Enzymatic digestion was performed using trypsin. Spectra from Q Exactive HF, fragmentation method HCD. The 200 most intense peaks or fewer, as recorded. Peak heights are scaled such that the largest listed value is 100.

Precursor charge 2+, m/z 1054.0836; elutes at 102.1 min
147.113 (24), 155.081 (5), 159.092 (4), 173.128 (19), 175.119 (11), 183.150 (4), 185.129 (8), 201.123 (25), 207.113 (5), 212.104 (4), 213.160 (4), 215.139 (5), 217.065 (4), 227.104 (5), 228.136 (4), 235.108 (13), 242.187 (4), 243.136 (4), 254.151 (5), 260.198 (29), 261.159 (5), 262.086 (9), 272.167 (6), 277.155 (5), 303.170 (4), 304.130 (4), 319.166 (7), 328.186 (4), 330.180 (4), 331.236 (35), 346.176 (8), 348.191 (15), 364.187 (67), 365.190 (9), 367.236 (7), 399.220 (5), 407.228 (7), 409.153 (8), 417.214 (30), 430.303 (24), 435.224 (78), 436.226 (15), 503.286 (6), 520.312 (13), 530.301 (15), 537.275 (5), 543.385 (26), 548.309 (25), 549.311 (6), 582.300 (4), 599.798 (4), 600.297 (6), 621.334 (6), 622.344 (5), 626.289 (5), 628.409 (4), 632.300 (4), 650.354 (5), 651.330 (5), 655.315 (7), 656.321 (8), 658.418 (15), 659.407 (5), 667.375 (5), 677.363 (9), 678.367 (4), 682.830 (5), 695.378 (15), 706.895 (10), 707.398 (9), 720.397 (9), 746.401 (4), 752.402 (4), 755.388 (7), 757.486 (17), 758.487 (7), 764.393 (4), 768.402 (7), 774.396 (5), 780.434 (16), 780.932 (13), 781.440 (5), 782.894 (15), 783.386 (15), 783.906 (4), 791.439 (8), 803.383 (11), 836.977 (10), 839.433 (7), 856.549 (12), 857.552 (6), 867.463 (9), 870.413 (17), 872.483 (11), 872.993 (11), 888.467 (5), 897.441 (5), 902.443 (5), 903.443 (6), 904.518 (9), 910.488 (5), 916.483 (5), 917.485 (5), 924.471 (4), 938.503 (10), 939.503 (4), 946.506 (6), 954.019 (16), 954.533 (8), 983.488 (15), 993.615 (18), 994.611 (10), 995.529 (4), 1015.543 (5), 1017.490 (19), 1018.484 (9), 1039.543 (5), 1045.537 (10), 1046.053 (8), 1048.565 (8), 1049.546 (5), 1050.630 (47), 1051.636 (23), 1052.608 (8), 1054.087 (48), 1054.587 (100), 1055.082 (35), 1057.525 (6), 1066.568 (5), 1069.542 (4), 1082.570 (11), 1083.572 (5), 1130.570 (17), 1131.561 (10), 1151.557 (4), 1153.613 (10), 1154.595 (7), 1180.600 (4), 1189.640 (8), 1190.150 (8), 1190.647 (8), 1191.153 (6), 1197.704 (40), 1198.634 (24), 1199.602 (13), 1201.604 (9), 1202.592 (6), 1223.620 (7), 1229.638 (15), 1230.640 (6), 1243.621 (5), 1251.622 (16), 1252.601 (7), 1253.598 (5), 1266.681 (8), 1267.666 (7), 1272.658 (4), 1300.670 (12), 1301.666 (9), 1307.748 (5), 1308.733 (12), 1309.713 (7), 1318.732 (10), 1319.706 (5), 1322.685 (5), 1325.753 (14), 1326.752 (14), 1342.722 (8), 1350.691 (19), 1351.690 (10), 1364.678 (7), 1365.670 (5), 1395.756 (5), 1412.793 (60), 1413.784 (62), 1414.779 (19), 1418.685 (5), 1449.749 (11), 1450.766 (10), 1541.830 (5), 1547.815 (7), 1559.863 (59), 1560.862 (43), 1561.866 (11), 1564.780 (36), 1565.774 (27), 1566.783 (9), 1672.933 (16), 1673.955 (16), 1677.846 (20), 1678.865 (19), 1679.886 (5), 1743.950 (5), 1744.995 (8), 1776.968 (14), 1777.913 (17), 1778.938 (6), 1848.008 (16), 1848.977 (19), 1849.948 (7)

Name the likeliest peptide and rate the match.
SLYALFSQFGHVVDIVALK, 99%

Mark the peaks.
y1 +K at 147.113, y2 +L at 260.198, y3 +A at 331.236, y4 +V at 430.303, y5 +I at 543.385, y6 +D at 658.418, y7 +V at 757.486, y8 +V at 856.549, y9 +H at 993.615, y10 +G at 1050.630, y11 +F at 1197.704, y12 +Q at 1325.753, y13 +S at 1412.793, y13^2 at 706.895, y14 +F at 1559.863, y14^2 at 780.434, y15 +L at 1672.933, y15^2 at 836.977, y16 +A at 1743.950, y16^2 at 872.483, y17^2 +Y at 954.019, b2 +SL at 201.123, b3 +Y at 364.187, b4 +A at 435.224, b5 +L at 548.309, b6 +F at 695.378, b9 +SQF at 1057.525, b11 +GH at 1251.622, b12 +V at 1350.691, b13 +V at 1449.749, b14 +D at 1564.780, b14^2 at 782.894, b15 +I at 1677.846, b15^2 at 839.433, b17^2 +VA at 924.471, y2-H2O at 242.187, y12-H2O at 1307.748, y12-NH3 at 1308.733, y13-NH3 at 1395.756, y14-H2O at 1541.830, b3-H2O at 346.176, b4-H2O at 417.214, b5-H2O at 530.301, b6-H2O at 677.363, b7-H2O at 764.393, b9-H2O at 1039.543, b14-NH3^2 at 774.396, a2 at 173.128, a4 at 407.228, a5 at 520.312, a11 at 1223.620, a12 at 1322.685, parent^2 at 1054.087, int. AL at 185.129, int. YA-CO at 207.113, int. IV at 213.160, int. YA at 235.108, int. LF at 261.159, int. LY at 277.155, int. VDI at 328.186, int. LYA at 348.191, b3 iso1 at 365.190, b4 iso1 at 436.226, b5 iso1 at 549.311, b6-H2O iso1 at 678.367, y13^2 iso1 at 707.398, y7 iso1 at 758.487, y14^2 iso1 at 780.932, y14^2 iso2 at 781.440, y8 iso1 at 857.552, y9 iso1 at 994.611, y10 iso1 at 1051.636, parent^2 iso1 at 1054.587, parent^2 iso2 at 1055.082, y12 iso1 at 1326.752, b12 iso1 at 1351.690, y14 iso1 at 1560.862, y14 iso2 at 1561.866, b14 iso1 at 1565.774, b14 iso2 at 1566.783

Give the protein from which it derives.
U2 small nuclear ribonucleoprotein B'' (SNRPB2, P08579), residues 26 to 44.

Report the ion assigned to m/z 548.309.
The peak at m/z 548.309 is b5: the first 5 residues (SLYAL), charge 1+.

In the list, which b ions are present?
b2, b3, b4, b5, b6, b9, b11, b12, b13, b14, b15 and b17.

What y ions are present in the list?
y1, y2, y3, y4, y5, y6, y7, y8, y9, y10, y11, y12, y13, y14, y15, y16 and y17.